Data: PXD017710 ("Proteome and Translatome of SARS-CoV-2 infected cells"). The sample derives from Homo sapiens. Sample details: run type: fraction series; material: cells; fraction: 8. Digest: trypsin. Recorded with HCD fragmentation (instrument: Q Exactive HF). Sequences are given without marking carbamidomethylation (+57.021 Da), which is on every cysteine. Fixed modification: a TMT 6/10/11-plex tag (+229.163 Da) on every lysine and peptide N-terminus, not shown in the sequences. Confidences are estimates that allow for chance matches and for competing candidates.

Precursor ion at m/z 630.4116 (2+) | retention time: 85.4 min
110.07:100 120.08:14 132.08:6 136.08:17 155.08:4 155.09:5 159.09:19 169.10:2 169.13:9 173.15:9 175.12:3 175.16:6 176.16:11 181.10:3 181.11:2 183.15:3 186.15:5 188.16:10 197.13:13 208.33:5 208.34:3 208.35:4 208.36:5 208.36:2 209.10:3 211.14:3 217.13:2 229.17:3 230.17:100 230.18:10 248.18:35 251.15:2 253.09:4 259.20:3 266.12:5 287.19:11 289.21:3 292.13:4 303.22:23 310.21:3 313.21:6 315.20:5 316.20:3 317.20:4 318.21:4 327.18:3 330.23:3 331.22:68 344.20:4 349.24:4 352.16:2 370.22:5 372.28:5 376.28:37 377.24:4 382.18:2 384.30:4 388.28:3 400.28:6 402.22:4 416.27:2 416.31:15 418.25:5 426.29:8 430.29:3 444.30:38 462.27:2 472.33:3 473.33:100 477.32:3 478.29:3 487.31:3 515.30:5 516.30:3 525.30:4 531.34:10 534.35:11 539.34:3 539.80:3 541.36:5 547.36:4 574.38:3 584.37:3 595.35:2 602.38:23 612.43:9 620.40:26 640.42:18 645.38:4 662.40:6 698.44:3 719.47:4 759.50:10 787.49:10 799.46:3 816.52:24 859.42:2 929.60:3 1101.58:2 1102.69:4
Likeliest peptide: TLPVFPK
Reliability: 99%
Theoretical neutral mass: 1258.8055 Da; Error: +2.5 ppm; Share of listed intensity explained: 50%; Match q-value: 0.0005; Protein match: Solute carrier family 15 member 1 (SLC15A1, P46059); Species: Homo sapiens; Order not fixed by the main ion series: none
Identified fragments: 376.28 [y1], 473.33 [y2], 620.40 [y3], 719.47 [y4], 816.52 [y5], 929.60 [y6], 331.22 [b1], 444.30 [b2], 541.36 [b3], 640.42 [b4], 787.49 [b5], 426.29 [b2-18], 303.22 [a1], 416.31 [a2], 612.43 [a4], 759.50 [a5], 310.21 [int LPV], 344.20 [int PVF], 120.08 [immonium F], 230.17 [cleaved tag]